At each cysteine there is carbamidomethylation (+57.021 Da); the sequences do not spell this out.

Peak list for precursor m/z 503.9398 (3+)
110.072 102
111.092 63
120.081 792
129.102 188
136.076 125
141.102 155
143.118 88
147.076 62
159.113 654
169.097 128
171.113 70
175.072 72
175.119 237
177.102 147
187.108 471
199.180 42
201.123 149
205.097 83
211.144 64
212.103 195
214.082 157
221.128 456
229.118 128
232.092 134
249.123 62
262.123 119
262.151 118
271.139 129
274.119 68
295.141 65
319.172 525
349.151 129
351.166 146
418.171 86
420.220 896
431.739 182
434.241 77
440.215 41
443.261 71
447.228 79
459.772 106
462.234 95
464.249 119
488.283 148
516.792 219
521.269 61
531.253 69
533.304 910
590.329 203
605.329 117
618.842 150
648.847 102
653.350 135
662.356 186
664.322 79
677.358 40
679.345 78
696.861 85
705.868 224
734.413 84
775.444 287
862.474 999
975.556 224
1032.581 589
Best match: VSSGFGLSK(+114.04)LTGSR, probability 99%
Mods: a diglycine remnant of ubiquitin on K9 | Chemical formula: C64H108N20O22 | Theoretical neutral mass: 1508.7947 Da | Error: +1.9 ppm | Bonds covered: 13 of 13 | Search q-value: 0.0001 | From protein: WD repeat and FYVE domain-containing protein 3 (Wdfy3, Q6VNB8) | Location: 2275-2288 | Protein's organism: Mus musculus | Measured neutral mass: 1508.798 Da
Fragment assignments: 120.081 [immonium F], 143.118 [internal GL-CO], 147.076 [internal SS-CO], 159.113 [a2], 169.097 [b2-H2O], 171.113 [internal GL], 175.072 [internal SS], 175.119 [y1], 177.102 [internal GF-CO], 187.108 [b2], 201.123 [internal LS], 205.097 [internal GF], 214.082 [internal SSG-H2O], 232.092 [internal SSG], 262.151 [y2], 319.172 [y3], 349.151 [internal SGFG], 420.220 [y4], 431.739 [y7++], 443.261 [internal LSK(+114.04)], 488.283 [y8++], 516.792 [y9++], 533.304 [y5], 590.329 [y10++], 618.842 [y11++], 653.350 [y12-H2O++], 662.356 [y12++], 696.861 [y13-H2O++], 705.868 [y13++], 775.444 [y6], 862.474 [y7], 975.556 [y8], 1032.581 [y9]

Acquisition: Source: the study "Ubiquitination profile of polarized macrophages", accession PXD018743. The sample originates from Mus musculus. Experimental condition: material: macrophages; treatment: vehicle (PBS); extract: K-ε-GG ubiquitin remnant peptide enrichment. Cleavage enzyme: trypsin. Mass spectrometer: Q Exactive. Fragmentation method: HCD.